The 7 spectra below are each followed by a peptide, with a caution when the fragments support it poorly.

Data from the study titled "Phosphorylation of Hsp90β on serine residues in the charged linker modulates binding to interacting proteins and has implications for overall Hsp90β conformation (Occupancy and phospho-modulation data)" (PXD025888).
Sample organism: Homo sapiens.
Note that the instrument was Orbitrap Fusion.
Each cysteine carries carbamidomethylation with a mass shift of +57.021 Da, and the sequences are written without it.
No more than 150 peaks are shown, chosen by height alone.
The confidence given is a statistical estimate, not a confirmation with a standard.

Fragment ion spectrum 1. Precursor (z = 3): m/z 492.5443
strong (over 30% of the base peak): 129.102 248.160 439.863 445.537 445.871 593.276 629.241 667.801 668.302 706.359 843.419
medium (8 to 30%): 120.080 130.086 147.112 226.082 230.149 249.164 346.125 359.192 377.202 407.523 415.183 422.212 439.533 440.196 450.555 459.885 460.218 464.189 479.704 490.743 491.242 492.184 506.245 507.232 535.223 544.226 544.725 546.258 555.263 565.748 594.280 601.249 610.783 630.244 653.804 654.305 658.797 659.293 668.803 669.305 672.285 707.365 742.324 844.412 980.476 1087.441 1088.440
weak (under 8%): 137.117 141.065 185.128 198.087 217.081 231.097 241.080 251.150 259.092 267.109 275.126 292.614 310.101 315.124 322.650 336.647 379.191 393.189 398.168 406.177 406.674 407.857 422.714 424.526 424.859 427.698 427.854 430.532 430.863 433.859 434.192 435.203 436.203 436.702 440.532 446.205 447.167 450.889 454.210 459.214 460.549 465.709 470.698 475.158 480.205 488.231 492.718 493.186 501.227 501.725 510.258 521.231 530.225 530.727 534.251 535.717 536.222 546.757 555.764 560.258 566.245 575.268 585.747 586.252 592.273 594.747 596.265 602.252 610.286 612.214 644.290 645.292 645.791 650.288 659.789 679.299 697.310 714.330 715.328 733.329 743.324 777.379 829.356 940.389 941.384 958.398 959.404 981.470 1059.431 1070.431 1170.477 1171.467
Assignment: AS(+79.97)QEHHLSEETK
How sure: 99%
Modifications: phosphorylation on S2
Molecular formula: C57H91N18O26P
Precursor mass error: +1.4 ppm
Share of listed intensity explained: 43%
Protein: Breast cancer type 1 susceptibility protein (BRCA1, P38398)
Fragment matches:
y1-18	129.102
y1-17	130.086
b2-98	141.065
y1	147.112
internal-SE	217.081
y2-18	230.149
internal-ET	231.097
internal-EE-18	241.080
y2	248.160
y2 isotope	249.164
internal-HL	251.150
internal-EE	259.092
internal-EH	267.109
internal-HH	275.126
b6-98^2+	336.647
internal-SEE	346.125
y3-18	359.192
y3	377.202
b7-98^2+	393.189
b4-98	398.168
y7^2+	422.212
y7^2+ isotope	422.714
internal-SEET	447.167
internal-LSEE	459.214
prec-98^3+	459.885
prec-98^3+ isotope	460.218
prec-98^3+ 2nd isotope	460.549
y4-18	488.231
y8^2+	490.743
y8^2+ isotope	491.242
b9-98^2+	501.227
b9-98^2+ isotope	501.725
y4	506.245
b5-98	535.223
b5-98 isotope	536.222
y9-18^2+	546.258
y9-18^2+ isotope	546.757
y9^2+	555.263
y9^2+ isotope	555.764
b10-98^2+	565.748
b10-98^2+ isotope	566.245
y5-18	575.268
y5	593.276
y5 isotope	594.280
y10-18^2+	610.286
y10-17^2+	610.783
y11-98^2+	653.804
y11-98^2+ isotope	654.305
b6-98	672.285
y6	706.359
y6 isotope	707.365
y7	843.419
y7 isotope	844.412
y8	980.476
y8 isotope	981.470

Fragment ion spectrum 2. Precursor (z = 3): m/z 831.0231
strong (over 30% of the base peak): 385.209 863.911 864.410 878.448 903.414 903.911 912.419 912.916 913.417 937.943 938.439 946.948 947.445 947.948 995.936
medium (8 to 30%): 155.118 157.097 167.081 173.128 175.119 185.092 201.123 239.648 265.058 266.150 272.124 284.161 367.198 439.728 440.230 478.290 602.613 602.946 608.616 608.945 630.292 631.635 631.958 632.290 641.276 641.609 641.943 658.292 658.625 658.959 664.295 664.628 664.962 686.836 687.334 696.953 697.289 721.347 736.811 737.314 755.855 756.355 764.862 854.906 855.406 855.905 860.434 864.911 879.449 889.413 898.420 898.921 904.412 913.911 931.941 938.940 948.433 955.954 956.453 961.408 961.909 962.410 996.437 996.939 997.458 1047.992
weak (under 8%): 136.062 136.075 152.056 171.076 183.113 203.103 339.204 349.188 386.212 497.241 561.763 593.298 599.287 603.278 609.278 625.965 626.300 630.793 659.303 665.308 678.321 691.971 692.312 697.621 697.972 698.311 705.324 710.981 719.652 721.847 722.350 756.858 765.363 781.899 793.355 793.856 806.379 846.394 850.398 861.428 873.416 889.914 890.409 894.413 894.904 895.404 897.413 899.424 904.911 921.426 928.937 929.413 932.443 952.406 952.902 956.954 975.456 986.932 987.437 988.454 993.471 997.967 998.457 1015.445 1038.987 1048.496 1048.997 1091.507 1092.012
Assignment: LSTTPS(+79.97)PTSS(+79.97)LHEDGVEDFRR
How sure: 85%
Could also be: LSTTPS(+79.97)PTS(+79.97)SLHEDGVEDFRR (prob. 10%)
Same sequence; the site is what is uncertain.
Modifications: phosphorylation on S6 and phosphorylation on S10
Molecular formula: C98H157N29O43P2
Precursor mass error: +0.4 ppm
Share of listed intensity explained: 26%
Protein: TOX high mobility group box family member 4 (TOX4, O94842)
Fragment matches (first sequence):
a2	173.128
y1	175.119
b2-18	183.113
b2	201.123
y3^2+	239.648
internal-DGV	272.124
b3-18	284.161
b4-18	385.209
b4-18 isotope	386.212
y7^2+	439.728
y7^2+ isotope	440.230
y3	478.290
y8^2+	497.241
y9^2+	561.763
y10^2+	630.292
y10^2+ isotope	630.793
y11-17^2+	678.321
y11^2+	686.836
y11^2+ isotope	687.334
y12-98^2+	721.347
y12-98^2+ isotope	721.847
y12-98^2+ 2nd isotope	722.350
y13-98^2+	764.862
y13-98^2+ isotope	765.363
y7-18	860.434
y7-18 isotope	861.428
y15-98^2+	863.911
y15-98^2+ isotope	864.410
y15-98^2+ 2nd isotope	864.911
y7	878.448
y7 isotope	879.449
b9	952.406
y8-18	975.456
y8	993.471
y17-98^2+	995.936
y17-98^2+ isotope	996.437
y17-98^2+ 2nd isotope	996.939

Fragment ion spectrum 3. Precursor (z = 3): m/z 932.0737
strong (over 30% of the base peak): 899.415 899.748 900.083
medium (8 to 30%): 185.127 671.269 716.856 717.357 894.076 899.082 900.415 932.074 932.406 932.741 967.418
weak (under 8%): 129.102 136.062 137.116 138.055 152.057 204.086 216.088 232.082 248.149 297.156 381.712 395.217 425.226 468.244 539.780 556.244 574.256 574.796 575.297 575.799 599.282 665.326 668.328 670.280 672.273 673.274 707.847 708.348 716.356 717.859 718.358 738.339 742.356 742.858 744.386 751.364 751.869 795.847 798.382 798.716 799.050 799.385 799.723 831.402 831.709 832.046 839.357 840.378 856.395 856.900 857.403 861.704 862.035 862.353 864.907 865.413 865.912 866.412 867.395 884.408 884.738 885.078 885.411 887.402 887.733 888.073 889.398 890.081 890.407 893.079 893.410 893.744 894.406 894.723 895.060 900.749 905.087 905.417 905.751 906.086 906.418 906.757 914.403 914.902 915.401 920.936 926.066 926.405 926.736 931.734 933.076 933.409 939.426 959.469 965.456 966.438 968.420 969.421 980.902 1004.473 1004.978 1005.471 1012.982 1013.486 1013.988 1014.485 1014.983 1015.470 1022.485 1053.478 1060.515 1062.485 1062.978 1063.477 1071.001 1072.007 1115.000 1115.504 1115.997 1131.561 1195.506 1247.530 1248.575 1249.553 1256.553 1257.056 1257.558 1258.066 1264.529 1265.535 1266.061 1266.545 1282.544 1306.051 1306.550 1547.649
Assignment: unknown

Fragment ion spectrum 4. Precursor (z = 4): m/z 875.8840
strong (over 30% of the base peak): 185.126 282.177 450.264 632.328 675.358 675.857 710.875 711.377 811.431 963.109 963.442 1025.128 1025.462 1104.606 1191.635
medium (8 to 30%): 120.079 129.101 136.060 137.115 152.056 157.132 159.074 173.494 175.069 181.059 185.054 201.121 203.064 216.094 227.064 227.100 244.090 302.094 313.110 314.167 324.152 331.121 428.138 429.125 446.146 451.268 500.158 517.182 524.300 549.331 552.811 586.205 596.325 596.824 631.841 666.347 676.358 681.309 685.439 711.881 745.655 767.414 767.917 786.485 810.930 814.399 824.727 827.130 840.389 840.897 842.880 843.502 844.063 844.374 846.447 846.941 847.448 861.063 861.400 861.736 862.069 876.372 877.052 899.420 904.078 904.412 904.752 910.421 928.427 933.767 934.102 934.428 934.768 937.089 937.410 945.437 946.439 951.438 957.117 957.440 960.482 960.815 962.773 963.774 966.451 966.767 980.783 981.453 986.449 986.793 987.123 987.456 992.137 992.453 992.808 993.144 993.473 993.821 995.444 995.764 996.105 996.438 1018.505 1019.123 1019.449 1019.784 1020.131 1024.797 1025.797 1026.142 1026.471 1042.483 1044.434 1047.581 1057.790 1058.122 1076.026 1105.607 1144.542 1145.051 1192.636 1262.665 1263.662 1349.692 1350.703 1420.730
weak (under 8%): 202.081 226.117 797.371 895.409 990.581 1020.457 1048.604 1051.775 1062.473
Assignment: DSQDASAEQS(+79.97)DHDDEVASLASASGGFGTK(+8.01)VPAPR(+10.01)
How sure: 75%
Could also be: DSQDAS(+79.97)AEQSDHDDEVASLASASGGFGTK(+8.01)VPAPR(+10.01) (prob. 25%)
Same sequence; the site is what is uncertain.
Protein: Enhancer of mRNA-decapping protein 4 (EDC4, Q6P2E9)
Fragment matches (first sequence):
imm(F)	120.079
internal-AS	159.074
a2	175.069
b2-18	185.054
y1	185.126
internal-SL	201.121
internal-SGG	202.081
b2	203.064
internal-SQ	216.094
internal-QD	244.090
y2	282.177
b3-18	313.110
b3	331.121
b4-18	428.138
b4-17	429.125
b4	446.146
y4	450.264
y4 isotope	451.268
b5-17	500.158
b5	517.182
y10^2+	524.300
y5	549.331
y11^2+	552.811
b6-18	586.205
y12^2+	596.325
y12^2+ isotope	596.824
y13^2+	631.841
y14-18^2+	666.347
y14^2+	675.358
y14^2+ isotope	675.857
y14^2+ 2nd isotope	676.358
y6	685.439
y15^2+	710.875
y15^2+ isotope	711.377
y15^2+ 2nd isotope	711.881
y16^2+	767.414
y16^2+ isotope	767.917
y7	786.485
y17^2+	810.930
y17^2+ isotope	811.431
y8	843.502
y18^2+	846.447
y18^2+ isotope	846.941
y18^2+ 2nd isotope	847.448
y9	990.581
y29^3+	995.444
y29^3+ isotope	995.764
y29^3+ 2nd isotope	996.105
y29^3+ 3rd isotope	996.438
y30^3+	1019.123
y30^3+ isotope	1019.449
y30^3+ 2nd isotope	1019.784
y30^3+ 3rd isotope	1020.131
y10	1047.581
y11	1104.606
y11 isotope	1105.607
y12	1191.635
y12 isotope	1192.636
y13	1262.665
y13 isotope	1263.662
y14	1349.692
y14 isotope	1350.703
y15	1420.730

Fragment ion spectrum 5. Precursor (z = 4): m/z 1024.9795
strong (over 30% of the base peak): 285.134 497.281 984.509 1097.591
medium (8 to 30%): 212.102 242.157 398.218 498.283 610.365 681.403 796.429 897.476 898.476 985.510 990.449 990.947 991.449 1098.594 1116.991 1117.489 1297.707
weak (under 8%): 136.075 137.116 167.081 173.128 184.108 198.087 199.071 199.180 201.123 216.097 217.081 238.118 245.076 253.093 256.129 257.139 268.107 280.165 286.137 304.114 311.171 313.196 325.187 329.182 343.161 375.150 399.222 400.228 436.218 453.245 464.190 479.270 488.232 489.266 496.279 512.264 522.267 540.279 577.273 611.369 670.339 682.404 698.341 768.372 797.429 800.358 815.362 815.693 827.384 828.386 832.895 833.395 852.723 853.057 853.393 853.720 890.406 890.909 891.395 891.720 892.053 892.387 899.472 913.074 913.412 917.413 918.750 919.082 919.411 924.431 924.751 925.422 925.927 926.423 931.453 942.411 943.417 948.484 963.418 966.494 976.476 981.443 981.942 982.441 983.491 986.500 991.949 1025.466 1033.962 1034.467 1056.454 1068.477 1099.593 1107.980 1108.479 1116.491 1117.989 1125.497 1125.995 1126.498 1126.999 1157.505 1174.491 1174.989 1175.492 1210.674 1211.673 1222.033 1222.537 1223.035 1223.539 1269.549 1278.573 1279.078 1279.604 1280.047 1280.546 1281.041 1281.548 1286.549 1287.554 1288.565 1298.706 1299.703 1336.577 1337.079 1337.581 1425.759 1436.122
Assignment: FHINWEDNTEK(+8.01)LEDAESS(+79.97)NPNLQSLLSTDALPSASK(+8.01)
How sure: 65%
Could also be: FHINWEDNTEK(+8.01)LEDAES(+79.97)SNPNLQSLLSTDALPSASK(+8.01) (prob. 35%)
Same sequence; the site is what is uncertain.
Protein: Histone chaperone ASF1A (ASF1A, Q9Y294)
Fragment matches (first sequence):
y1-18	137.116
internal-SL-28	173.128
internal-NP-28	184.108
internal-NT-18	198.087
internal-ES-18	199.071
internal-SL	201.123
internal-NP	212.102
internal-NT	216.097
internal-ES	217.081
internal-PSA-18	238.118
y2	242.157
internal-ED	245.076
internal-PSA	256.129
a2	257.139
b2	285.134
b2 isotope	286.137
internal-STD	304.114
internal-LQS-18	311.171
y3	313.196
internal-PNL	325.187
internal-LQS	329.182
internal-PSAS	343.161
internal-STDA	375.150
b3	398.218
b3 isotope	399.222
y4	400.228
internal-PNLQ	453.245
y5-18	479.270
y5	497.281
y5 isotope	498.283
b4	512.264
internal-PNLQS	540.279
y6	610.365
y6 isotope	611.369
a5	670.339
y7	681.403
y7 isotope	682.404
b5	698.341
b12^2+	768.372
y8	796.429
y8 isotope	797.429
b6	827.384
b6 isotope	828.386
b13^2+	832.895
b13^2+ isotope	833.395
b14^2+	890.406
b14^2+ isotope	890.909
y9	897.476
y9 isotope	898.476
y9 2nd isotope	899.472
b15-17^2+	917.413
b15^2+	925.927
b15^2+ isotope	926.423
b7	942.411
b7 isotope	943.417
y10-18	966.494
b16-18^2+	981.443
b16-18^2+ isotope	981.942
b16-18^2+ 2nd isotope	982.441
y10	984.509
y10 isotope	985.510
y10 2nd isotope	986.500
b16^2+	990.449
b16^2+ isotope	990.947
b16^2+ 2nd isotope	991.449
b16^2+ 3rd isotope	991.949
b17^2+	1033.962
b17^2+ isotope	1034.467
b8	1056.454
b18-98^2+	1068.477
y11	1097.591
y11 isotope	1098.594
y11 2nd isotope	1099.593
b19-98^2+	1125.497
b19-98^2+ isotope	1125.995
b19-98^2+ 2nd isotope	1126.498
b19-98^2+ 3rd isotope	1126.999
b9	1157.505
b19^2+	1174.491
b19^2+ isotope	1174.989
b19^2+ 2nd isotope	1175.492
y12	1210.674
y12 isotope	1211.673
b10	1286.549
b10 isotope	1287.554
b10 2nd isotope	1288.565
y13	1297.707
y13 isotope	1298.706
y13 2nd isotope	1299.703
b22^2+	1336.577
b22^2+ isotope	1337.079
b22^2+ 2nd isotope	1337.581
y14	1425.759

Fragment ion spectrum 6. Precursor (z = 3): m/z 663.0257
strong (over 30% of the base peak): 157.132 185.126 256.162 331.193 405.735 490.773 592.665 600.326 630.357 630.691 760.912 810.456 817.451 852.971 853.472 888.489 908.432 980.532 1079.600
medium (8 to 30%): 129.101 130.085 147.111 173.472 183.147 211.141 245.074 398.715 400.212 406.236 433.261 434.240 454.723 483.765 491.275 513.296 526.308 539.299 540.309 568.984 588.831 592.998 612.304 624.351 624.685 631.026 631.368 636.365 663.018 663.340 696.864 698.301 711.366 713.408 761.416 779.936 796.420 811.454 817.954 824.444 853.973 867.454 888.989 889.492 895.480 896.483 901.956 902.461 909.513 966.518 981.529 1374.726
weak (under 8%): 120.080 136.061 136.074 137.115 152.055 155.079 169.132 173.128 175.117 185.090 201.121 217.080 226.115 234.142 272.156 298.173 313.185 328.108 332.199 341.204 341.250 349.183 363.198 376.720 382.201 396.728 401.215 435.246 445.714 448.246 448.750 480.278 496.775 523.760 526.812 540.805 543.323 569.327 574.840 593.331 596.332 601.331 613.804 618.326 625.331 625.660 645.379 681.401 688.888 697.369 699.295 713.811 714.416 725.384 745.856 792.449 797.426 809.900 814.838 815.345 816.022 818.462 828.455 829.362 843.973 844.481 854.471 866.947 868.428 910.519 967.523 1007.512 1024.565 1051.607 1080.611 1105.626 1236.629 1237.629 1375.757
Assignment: LAALKRPDDVPLSLS(+79.97)PSK
How sure: 99%
Modifications: phosphorylation on S15
Molecular formula: C85H148N23O29P
Precursor mass error: +0.1 ppm
Share of listed intensity explained: 72%
Protein: Leucine-rich repeat and WD repeat-containing protein 1 (LRWD1, Q9UFC0)
Fragment matches:
y1-18	129.101
y1-17	130.085
y1	147.111
a2	157.132
internal-LS-28	173.128
internal-PL-28	183.147
internal-PS	185.090
b2	185.126
internal-LS	201.121
internal-PL	211.141
y2	234.142
b3	256.162
internal-PLS	298.173
y3-18	313.185
internal-PDD	328.108
y3	331.193
y3 isotope	332.199
y4-98	400.212
y4-98 isotope	401.215
y8-98^2+	405.735
y8-98^2+ isotope	406.236
b8^2+	433.261
y8-18^2+	445.714
y8^2+	454.723
b9^2+	490.773
b9^2+ isotope	491.275
y5-98	513.296
b10^2+	540.309
b10^2+ isotope	540.805
b11^2+	588.831
y6-98	600.326
y6-98 isotope	601.331
y17^3+	625.331
y17^3+ isotope	625.660
prec-98^3+	630.357
prec-98^3+ isotope	630.691
prec-98^3+ 2nd isotope	631.026
prec-98^3+ 3rd isotope	631.368
b12-18^2+	636.365
b12^2+	645.379
prec^3+	663.018
b13^2+	688.888
y13-98^2+	696.864
y13-98^2+ isotope	697.369
y6	698.301
y6 isotope	699.295
y7-98	713.408
y7-98 isotope	714.416
y13^2+	745.856
y14-98^2+	760.912
y14-98^2+ isotope	761.416
b15-98^2+	779.936
y14^2+	809.900
y8-98	810.456
y8-98 isotope	811.454
y15-98^2+	817.451
y15-98^2+ isotope	817.954
y15-98^2+ 2nd isotope	818.462
y16-98^2+	852.971
y16-98^2+ isotope	853.472
y16-98^2+ 2nd isotope	853.973
y16-98^2+ 3rd isotope	854.471
y17-98^2+	888.489
y17-98^2+ isotope	888.989
y17-98^2+ 2nd isotope	889.492
y16^2+	901.956
y16^2+ isotope	902.461
y8	908.432
b9	980.532
b9 isotope	981.529
y9	1007.512
y10-98	1024.565
a10	1051.607
b10	1079.600
b10 isotope	1080.611
y12-98	1236.629
y12-98 isotope	1237.629

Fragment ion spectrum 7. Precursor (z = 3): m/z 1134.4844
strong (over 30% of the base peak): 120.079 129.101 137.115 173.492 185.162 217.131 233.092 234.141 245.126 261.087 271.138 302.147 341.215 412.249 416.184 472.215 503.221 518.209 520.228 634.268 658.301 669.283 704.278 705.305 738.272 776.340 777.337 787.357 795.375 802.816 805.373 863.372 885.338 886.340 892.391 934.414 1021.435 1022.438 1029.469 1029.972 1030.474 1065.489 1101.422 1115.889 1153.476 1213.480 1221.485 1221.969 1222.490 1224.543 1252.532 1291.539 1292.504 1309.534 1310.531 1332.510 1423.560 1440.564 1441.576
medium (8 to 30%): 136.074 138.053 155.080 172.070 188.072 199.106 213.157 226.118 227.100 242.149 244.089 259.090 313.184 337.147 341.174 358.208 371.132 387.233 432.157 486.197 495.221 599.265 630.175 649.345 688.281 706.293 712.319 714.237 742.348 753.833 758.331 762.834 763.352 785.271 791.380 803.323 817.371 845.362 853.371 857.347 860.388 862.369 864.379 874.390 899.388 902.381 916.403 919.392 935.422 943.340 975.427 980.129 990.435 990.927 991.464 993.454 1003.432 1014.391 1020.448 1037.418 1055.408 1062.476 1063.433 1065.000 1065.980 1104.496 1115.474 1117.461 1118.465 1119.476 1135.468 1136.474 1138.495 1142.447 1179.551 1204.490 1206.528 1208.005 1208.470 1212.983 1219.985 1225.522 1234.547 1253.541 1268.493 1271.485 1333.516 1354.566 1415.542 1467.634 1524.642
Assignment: RGSDELFSTCVT(+79.97)NGPFIMSSNSASAANGNDSK
How sure: 35%
Could also be: RGSDELFST(+79.97)CVTNGPFIMSSNSASAANGNDSK (prob. 35%); RGSDELFS(+79.97)TCVTNGPFIMSSNSASAANGNDSK (prob. 15%); RGS(+79.97)DELFSTCVTNGPFIMSSNSASAANGNDSK (prob. 10%)
Same sequence; the site is what is uncertain.
Protein: Polypyrimidine tract-binding protein 1 (PTBP1, P26599)
Fragment matches (first sequence):
imm(F)	120.079
y1-18	129.101
internal-GP	155.080
internal-NG	172.070
internal-PF-28	217.131
y2	234.141
internal-PF	245.126
internal-GPF	302.147
internal-PFI	358.208
b4	416.184
y5	520.228
y6	634.268
b6	658.301
y7-17	688.281
y7	705.305
b14-98^2+	753.833
y8-18	758.331
y8	776.340
y8 isotope	777.337
b7-18	787.357
b14^2+	802.816
b14^2+ isotope	803.323
b7	805.373
y9-18	845.362
y9	863.372
y9 isotope	864.379
b8-18	874.390
b8	892.391
y18^2+	899.388
y10-18	916.403
y19-17^2+	919.392
y10	934.414
y10 isotope	935.422
b9-18	975.427
b9	993.454
y11-18	1003.432
y11	1021.435
y11 isotope	1022.438
y30^3+	1063.433
y12-18	1117.461
y12-17	1118.465
y12-17 isotope	1119.476
b10	1153.476
y13-18	1204.490
y24-98^2+	1206.528
y13	1222.490
a11	1224.543
b22-18^2+	1225.522
b11-18	1234.547
b11	1252.532
b11 isotope	1253.541
y14-18	1291.539
y14-17	1292.504
y14	1309.534
y14 isotope	1310.531
b12-18	1415.542
y15-17	1423.560
y15	1440.564
y15 isotope	1441.576